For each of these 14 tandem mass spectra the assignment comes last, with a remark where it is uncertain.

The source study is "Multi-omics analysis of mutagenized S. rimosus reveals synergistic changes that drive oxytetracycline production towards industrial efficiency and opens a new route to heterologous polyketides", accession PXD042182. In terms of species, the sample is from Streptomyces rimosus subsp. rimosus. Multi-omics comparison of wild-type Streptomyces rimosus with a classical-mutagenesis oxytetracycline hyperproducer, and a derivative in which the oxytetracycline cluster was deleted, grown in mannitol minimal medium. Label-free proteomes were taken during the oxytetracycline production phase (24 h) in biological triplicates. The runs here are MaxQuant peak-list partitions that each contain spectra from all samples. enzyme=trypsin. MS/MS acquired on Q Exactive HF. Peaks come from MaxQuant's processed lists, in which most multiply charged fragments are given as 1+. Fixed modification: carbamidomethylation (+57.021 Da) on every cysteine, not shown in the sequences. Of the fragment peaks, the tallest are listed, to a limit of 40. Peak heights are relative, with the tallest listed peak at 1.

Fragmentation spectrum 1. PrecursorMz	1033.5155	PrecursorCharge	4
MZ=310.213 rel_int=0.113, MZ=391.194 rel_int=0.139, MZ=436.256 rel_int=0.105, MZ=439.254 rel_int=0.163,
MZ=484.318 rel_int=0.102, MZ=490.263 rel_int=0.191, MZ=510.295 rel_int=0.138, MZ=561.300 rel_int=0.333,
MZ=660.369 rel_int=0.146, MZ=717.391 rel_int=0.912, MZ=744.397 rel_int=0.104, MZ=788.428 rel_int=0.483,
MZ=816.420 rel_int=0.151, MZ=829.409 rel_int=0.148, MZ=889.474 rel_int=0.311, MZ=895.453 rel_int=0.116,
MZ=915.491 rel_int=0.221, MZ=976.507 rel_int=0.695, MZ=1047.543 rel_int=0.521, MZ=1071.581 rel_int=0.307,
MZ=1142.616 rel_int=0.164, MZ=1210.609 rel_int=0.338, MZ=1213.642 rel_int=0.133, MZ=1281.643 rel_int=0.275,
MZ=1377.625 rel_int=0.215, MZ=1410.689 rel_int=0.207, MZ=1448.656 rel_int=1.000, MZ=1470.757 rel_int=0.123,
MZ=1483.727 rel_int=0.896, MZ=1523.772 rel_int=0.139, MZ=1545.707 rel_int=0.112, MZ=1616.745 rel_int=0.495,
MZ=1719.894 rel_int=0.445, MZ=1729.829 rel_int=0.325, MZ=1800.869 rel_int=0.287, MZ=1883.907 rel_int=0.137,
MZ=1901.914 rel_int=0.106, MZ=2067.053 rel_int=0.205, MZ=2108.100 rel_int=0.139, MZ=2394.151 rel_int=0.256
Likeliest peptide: TDSTIIYTHTDEAPALATYSFLPVIEAYASTAGVAVESR, probability 99%
Bonds covered: 21 of 38
Organism: Streptomyces rimosus
Peak labels: {"int(LPV)": 310.213, "y3": 391.194, "int(PVIE)": 439.254, "y4": 490.263, "int(PVIEA)": 510.295, "y5": 561.300, "y6": 660.369, "y7": 717.391, "y8": 788.428, "y9": 889.474, "y10": 976.507, "y11": 1047.543, "y12": 1210.609, "y13": 1281.643, "b12": 1377.625, "y14": 1410.689, "b13": 1448.656, "y15": 1523.772, "b14": 1545.707, "b15": 1616.745, "y17": 1719.894, "b16": 1729.829, "b17": 1800.869, "b18-H2O": 1883.907, "b18": 1901.914, "b22-H2O": 2394.151}

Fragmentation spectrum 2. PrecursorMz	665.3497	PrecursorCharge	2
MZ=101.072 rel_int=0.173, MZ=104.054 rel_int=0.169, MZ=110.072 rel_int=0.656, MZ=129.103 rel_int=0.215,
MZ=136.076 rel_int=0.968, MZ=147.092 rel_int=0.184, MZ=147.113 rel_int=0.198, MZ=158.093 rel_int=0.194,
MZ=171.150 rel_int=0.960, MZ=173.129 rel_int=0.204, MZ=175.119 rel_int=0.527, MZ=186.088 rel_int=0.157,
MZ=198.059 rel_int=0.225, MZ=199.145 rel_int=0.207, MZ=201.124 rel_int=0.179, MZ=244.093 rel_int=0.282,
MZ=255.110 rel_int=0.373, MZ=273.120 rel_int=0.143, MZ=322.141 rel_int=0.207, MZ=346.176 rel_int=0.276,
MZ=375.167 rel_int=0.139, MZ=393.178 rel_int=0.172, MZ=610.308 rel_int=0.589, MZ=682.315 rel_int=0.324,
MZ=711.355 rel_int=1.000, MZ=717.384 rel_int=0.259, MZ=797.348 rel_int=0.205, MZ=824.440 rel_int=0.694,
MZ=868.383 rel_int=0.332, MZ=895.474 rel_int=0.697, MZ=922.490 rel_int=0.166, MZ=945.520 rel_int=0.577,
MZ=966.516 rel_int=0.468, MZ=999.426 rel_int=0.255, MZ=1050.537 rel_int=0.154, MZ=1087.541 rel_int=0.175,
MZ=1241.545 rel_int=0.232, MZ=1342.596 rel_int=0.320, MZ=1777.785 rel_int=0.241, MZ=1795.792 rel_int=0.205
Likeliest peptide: no peptide assigned

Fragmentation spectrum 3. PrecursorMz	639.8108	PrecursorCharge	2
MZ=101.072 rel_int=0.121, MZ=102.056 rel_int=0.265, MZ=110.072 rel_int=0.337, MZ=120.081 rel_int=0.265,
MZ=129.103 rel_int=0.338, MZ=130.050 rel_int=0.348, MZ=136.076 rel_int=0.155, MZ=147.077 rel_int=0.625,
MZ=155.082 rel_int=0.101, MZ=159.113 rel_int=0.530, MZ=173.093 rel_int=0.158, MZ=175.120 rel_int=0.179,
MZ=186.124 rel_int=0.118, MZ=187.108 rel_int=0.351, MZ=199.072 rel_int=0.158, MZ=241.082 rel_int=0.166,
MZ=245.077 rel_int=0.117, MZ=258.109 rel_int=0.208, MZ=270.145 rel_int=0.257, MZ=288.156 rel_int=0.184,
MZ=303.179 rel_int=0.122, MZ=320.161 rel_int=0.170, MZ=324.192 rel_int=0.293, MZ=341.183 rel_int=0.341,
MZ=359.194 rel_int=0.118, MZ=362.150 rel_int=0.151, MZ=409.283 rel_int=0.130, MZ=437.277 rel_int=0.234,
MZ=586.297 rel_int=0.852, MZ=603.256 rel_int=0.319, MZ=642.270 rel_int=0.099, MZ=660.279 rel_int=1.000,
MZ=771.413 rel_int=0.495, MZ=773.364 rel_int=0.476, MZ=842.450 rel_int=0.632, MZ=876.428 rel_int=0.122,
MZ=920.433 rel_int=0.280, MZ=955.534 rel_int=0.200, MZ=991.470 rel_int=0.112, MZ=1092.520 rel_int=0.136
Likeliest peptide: WTAAGVPYEER, probability 60%
Peak labels: {"immonium Y": 136.076, "y1": 175.120, "b6": 586.297, "y8": 920.433, "y9": 991.470, "y10": 1092.520}

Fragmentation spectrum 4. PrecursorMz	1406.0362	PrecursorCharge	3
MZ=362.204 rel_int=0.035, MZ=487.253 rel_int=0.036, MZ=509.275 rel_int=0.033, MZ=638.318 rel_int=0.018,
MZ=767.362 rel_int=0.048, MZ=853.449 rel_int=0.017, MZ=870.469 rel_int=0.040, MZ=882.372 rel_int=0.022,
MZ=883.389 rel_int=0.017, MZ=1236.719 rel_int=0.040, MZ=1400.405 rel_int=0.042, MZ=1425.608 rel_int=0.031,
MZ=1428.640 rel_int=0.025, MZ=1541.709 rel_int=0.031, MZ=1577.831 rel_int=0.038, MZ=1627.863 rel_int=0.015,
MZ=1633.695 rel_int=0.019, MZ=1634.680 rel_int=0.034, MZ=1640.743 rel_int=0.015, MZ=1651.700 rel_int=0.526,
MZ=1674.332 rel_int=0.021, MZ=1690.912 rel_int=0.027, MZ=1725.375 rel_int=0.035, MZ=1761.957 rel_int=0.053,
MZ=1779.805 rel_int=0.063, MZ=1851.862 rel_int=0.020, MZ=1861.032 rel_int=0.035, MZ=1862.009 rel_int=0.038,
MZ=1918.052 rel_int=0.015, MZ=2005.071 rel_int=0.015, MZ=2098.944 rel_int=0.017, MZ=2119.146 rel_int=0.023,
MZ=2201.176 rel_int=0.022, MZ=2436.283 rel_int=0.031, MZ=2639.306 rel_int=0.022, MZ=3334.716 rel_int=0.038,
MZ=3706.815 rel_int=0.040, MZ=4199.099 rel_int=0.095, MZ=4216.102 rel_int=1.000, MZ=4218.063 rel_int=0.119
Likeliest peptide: LVNQSTNLPLRPEDIAVGSLTFAKPEGLEEDDEEFNTK, probability 90%
Bonds covered: 17 of 37
Organism: Streptomyces rimosus
Peak labels: {"y3": 362.204, "y4": 509.275, "y5": 638.318, "y6": 767.362, "b8-NH3": 853.449, "b8": 870.469, "y7": 882.372, "b11": 1236.719, "y12": 1425.608, "b14": 1577.831, "y14-H2O": 1633.695, "y14-NH3": 1634.680, "y14": 1651.700, "b15": 1690.912, "b32^2+": 1725.375, "b16": 1761.957, "y15": 1779.805, "b17": 1861.032, "b18": 1918.052, "b19": 2005.071, "y18": 2098.944, "b21-H2O": 2201.176, "y24": 2639.306, "b31": 3334.716, "p": 4216.102}

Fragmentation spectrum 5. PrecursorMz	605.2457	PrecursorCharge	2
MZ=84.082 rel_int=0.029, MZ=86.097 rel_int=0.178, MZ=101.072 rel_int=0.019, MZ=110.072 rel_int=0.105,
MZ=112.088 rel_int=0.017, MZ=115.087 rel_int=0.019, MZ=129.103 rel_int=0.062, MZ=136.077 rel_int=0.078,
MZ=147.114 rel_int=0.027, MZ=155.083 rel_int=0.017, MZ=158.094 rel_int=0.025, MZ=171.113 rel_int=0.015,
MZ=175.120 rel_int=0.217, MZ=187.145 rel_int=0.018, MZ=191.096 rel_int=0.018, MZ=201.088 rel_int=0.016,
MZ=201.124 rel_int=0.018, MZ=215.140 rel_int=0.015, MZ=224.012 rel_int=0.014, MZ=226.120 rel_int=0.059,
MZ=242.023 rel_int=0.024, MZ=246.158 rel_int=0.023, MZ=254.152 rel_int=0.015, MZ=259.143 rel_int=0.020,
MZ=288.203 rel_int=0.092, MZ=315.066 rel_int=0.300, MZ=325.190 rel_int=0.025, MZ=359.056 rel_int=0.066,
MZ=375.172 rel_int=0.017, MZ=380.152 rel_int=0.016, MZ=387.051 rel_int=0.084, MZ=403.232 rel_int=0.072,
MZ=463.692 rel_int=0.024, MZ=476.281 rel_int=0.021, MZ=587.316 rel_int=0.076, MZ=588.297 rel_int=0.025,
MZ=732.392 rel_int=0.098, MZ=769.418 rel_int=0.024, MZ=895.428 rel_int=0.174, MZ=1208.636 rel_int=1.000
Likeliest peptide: unassigned

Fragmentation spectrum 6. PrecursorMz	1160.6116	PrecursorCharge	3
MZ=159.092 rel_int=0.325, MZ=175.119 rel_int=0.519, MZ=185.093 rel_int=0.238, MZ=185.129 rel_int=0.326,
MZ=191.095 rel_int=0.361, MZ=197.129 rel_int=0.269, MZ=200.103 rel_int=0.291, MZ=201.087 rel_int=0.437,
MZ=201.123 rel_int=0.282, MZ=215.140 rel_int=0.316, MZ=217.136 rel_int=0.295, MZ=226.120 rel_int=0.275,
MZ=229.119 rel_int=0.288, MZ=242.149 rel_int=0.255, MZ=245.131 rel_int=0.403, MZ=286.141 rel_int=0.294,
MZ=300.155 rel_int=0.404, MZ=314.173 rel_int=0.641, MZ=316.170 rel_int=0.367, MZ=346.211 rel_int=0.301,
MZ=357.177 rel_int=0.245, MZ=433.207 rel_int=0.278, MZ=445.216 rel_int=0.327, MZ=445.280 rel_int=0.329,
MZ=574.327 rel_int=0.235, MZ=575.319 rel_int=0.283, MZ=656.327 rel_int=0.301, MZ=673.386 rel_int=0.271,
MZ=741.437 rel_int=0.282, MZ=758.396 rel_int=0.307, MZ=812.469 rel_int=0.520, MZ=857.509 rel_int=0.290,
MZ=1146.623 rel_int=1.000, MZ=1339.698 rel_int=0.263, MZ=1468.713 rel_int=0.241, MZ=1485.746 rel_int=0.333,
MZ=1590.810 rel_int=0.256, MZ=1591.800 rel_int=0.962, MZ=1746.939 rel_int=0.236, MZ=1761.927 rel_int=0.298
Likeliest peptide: unknown

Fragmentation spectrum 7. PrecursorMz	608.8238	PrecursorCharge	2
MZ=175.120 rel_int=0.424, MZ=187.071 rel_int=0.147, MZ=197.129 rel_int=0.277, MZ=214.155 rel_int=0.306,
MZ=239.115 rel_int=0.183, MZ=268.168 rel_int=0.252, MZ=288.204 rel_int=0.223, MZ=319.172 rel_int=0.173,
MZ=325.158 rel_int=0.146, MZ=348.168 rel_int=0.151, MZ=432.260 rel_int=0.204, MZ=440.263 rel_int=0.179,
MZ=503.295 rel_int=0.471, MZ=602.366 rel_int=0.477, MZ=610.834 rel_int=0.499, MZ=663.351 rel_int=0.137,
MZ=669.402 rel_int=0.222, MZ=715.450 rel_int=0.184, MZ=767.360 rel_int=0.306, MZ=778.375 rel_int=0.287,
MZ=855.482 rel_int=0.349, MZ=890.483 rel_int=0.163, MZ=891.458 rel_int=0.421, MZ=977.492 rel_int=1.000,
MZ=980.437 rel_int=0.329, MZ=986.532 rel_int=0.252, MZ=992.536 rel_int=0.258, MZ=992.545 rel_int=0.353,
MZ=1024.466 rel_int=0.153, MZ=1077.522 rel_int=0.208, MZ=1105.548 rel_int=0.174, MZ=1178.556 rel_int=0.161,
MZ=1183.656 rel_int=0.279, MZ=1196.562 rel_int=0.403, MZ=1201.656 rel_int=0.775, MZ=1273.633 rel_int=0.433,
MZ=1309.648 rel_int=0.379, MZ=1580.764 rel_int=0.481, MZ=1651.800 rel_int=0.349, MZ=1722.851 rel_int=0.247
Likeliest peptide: not identified

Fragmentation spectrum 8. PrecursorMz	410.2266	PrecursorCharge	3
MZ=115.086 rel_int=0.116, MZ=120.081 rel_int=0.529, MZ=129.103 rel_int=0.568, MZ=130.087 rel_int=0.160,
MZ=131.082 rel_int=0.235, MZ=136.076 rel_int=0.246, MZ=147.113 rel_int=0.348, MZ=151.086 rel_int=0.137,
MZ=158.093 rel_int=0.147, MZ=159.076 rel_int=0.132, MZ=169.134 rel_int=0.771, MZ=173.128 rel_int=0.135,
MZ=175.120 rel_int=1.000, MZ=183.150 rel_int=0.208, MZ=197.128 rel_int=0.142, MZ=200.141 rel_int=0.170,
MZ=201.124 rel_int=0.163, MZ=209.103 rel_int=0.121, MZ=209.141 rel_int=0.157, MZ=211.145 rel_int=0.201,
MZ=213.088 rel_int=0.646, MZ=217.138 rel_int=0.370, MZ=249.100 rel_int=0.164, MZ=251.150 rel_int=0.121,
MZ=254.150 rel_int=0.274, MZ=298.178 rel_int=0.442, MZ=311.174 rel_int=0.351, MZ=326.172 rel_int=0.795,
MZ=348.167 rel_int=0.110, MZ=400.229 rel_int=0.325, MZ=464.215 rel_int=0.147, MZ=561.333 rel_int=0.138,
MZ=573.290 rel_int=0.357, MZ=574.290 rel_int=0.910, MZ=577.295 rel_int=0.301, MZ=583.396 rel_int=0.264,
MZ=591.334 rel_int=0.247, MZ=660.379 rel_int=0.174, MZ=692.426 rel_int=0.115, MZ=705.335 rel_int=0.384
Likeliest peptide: no peptide assigned

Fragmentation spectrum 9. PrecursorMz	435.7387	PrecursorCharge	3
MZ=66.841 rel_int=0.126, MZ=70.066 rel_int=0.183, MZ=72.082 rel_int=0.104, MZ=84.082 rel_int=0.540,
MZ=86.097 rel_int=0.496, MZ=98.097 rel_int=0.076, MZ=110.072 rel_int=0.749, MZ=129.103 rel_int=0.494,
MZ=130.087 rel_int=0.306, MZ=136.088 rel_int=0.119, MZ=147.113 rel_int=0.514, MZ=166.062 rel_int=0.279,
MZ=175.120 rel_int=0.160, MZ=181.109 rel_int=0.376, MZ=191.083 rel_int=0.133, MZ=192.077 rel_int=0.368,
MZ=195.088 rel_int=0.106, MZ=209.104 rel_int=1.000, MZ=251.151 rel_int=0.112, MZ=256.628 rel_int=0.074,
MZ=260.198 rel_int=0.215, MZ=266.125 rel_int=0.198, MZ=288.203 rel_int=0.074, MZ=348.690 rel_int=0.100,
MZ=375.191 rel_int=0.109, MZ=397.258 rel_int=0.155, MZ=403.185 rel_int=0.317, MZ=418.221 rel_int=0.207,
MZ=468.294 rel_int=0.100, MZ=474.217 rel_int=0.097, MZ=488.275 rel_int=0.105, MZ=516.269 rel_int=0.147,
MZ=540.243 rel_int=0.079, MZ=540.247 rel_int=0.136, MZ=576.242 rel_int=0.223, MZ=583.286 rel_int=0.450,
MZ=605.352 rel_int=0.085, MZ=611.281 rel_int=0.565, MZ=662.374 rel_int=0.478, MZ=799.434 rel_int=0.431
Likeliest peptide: unassigned

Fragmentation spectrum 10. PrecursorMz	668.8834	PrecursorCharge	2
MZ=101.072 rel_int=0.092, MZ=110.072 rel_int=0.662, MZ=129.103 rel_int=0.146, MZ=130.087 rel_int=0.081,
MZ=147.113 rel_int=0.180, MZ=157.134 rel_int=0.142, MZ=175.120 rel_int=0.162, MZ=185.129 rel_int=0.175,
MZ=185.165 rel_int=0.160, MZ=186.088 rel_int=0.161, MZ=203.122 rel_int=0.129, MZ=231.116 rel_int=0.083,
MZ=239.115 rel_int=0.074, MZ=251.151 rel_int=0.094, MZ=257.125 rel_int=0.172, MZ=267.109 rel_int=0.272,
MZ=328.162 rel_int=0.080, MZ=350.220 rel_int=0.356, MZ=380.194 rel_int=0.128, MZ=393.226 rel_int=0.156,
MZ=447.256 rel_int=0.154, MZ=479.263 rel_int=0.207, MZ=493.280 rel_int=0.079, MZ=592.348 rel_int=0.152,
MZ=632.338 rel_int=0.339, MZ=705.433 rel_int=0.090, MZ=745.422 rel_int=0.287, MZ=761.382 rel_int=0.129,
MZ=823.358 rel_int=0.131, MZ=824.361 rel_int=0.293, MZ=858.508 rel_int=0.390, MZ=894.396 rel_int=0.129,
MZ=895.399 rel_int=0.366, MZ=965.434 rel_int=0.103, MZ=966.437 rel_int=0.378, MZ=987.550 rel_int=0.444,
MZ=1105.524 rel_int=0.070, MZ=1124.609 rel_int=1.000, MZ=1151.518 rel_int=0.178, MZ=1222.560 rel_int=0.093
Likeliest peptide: HLTVLEGLEAVR, probability 25%
Peak labels: {"immonium H": 110.072, "y1": 175.120, "b2": 251.151, "y9^2+": 493.280}

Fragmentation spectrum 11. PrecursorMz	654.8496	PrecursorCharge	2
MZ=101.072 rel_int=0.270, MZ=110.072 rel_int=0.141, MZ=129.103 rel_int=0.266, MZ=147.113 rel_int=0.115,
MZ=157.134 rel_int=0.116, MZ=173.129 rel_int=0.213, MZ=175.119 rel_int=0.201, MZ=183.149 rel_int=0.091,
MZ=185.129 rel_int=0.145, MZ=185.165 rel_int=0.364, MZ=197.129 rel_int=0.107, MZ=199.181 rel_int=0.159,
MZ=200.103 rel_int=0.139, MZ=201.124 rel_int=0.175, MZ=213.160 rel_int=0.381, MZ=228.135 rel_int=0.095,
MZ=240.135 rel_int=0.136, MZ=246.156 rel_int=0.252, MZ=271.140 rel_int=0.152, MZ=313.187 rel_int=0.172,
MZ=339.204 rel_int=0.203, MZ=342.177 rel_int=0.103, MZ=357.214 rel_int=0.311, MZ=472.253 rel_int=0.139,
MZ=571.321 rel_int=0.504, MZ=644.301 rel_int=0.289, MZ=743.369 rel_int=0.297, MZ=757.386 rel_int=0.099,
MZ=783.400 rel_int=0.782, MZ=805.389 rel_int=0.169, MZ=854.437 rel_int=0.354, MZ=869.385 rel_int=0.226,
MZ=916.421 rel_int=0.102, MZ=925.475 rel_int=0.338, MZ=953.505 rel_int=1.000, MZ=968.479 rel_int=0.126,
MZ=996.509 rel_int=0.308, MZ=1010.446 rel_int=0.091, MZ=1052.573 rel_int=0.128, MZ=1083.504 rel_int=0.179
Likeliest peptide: none found

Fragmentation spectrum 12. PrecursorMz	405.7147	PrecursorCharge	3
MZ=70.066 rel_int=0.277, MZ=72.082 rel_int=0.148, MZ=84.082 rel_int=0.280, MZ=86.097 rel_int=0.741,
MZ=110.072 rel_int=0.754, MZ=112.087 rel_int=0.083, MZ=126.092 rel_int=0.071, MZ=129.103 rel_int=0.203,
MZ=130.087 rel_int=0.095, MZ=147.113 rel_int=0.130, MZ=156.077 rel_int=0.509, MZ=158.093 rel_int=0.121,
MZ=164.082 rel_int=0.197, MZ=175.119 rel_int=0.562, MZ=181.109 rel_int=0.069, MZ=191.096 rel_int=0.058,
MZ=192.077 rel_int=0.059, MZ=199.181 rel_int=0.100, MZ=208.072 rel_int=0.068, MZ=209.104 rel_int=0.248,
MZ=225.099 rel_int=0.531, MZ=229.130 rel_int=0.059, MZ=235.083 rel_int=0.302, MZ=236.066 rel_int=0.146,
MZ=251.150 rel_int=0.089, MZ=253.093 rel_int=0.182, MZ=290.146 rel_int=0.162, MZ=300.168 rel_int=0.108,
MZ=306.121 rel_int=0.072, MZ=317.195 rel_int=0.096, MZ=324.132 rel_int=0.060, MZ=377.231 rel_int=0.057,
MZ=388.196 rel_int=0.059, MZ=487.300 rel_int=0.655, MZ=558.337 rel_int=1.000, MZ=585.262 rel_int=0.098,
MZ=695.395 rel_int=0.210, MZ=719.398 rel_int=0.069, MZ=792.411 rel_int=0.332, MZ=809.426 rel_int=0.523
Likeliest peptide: unidentified

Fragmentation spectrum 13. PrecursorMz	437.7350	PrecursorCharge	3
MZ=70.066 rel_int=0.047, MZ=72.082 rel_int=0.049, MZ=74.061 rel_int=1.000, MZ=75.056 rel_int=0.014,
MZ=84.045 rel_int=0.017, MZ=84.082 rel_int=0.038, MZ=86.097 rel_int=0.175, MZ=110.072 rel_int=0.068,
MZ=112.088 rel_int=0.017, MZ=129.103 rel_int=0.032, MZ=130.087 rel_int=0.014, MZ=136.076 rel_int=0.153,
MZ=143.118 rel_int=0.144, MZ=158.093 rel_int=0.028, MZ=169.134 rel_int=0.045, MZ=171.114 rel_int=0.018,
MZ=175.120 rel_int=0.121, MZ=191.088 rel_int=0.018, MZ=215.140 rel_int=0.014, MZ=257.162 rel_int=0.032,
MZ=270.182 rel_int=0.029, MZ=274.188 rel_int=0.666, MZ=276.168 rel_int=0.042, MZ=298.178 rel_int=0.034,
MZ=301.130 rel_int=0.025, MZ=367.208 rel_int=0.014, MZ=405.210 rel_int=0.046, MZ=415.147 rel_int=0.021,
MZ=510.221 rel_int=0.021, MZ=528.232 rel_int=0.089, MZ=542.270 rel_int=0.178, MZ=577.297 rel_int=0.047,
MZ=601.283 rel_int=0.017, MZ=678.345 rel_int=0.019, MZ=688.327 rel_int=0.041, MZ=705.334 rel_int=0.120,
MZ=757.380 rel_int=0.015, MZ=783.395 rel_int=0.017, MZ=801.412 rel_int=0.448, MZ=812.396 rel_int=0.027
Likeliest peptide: unidentified

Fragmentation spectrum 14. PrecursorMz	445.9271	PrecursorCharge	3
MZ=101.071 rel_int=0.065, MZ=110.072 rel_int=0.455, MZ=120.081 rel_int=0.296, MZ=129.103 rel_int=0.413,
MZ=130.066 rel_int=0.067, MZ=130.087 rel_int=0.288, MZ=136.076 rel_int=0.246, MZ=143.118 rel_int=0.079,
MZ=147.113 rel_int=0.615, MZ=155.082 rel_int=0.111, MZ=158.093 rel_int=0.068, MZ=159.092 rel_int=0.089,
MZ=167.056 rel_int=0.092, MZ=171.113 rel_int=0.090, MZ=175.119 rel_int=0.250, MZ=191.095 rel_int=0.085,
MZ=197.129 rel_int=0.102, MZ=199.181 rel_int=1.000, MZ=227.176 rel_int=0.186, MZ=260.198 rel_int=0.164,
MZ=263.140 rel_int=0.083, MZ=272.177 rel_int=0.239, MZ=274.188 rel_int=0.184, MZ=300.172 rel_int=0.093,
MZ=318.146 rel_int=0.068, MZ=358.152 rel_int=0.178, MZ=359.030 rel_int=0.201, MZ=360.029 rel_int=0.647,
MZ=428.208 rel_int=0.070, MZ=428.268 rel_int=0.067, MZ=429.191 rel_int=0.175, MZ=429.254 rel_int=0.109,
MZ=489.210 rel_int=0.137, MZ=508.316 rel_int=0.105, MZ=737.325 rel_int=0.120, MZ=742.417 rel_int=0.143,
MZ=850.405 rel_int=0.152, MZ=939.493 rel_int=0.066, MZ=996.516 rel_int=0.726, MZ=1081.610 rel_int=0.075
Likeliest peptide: not identified